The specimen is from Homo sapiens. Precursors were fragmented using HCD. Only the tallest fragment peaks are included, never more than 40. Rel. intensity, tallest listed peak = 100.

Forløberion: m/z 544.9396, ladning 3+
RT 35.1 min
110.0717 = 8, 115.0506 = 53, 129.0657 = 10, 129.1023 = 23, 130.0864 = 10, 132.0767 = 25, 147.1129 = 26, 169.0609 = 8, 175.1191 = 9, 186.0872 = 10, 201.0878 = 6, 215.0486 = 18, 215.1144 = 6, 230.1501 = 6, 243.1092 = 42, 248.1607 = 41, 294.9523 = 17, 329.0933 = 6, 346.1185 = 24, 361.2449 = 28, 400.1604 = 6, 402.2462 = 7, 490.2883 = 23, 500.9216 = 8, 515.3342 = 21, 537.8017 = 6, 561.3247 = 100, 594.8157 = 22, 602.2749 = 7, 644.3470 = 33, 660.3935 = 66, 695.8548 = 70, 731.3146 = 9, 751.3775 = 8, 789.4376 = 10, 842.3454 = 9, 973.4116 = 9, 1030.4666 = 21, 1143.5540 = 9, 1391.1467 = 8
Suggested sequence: GQC(cam)VDRQEVAEITK
Match probability: 99%
Precursor error: +2.0 ppm | Cleavages seen: 10 of 13 | Source protein: Telethonin (TCAP, O15273) | Position in protein: 125-138 | Order not fixed by the main ion series: G1-Q2, D5-Q7
Peak identities:
y1	147.1129
y2	248.1607
y3	361.2449
y4	490.2883
y5	561.3247
y6	660.3935
y7	789.4376
y10(2+)	594.8157
y11(2+)	644.3470
b2	186.0872
b3	346.1185
b8	973.4116
y1-18	129.1023
y1-17	130.0864
y2-18	230.1501
b2-17	169.0609
b3-17	329.0933
int(AE)	201.0878